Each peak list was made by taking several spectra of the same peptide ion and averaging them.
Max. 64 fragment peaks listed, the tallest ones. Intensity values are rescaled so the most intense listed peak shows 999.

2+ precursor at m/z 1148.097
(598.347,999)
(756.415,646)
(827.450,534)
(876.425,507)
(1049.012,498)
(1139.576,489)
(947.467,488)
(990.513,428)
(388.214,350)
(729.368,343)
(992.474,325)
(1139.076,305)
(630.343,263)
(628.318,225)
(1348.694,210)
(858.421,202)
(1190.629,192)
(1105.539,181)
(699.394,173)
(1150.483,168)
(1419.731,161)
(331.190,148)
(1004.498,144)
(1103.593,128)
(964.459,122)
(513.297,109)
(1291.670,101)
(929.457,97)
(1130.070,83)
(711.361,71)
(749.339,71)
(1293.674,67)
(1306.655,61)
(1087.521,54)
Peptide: VVLGSGDTFAGTSLYAGTPLGPSK - 99%
Mods: none
Elemental formula: C103H163N25O34
Calculated mass: 2294.1794 Da
Explained intensity: 85%
Bonds covered: 17 of 23
Order not shown by the fragments: G4-G6, P19-L20, P22-K24
Fragment assignments: 331.19 y3+, 388.21 y4+, 598.35 y6+, 699.39 y7+, 756.42 y8+, 827.45 y9+, 990.51 y10+, 1103.59 y11+, 1190.63 y12+, 1291.67 y13+, 1348.69 y14+, 1419.73 y15+, 992.47 y21++, 1049.01 y22++, 513.30 b6+, 628.32 b7+, 729.37 b8+, 947.47 b10+, 1004.50 b11+, 1105.54 b12+, 711.36 b8-H2O+, 858.42 b9-H2O+, 929.46 b10-H2O+, 1087.52 b12-H2O+, 1139.08 precursor-H2O++, 1139.58 precursor-NH3++

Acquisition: Sample from Zea mays. Fragmentation method: CID.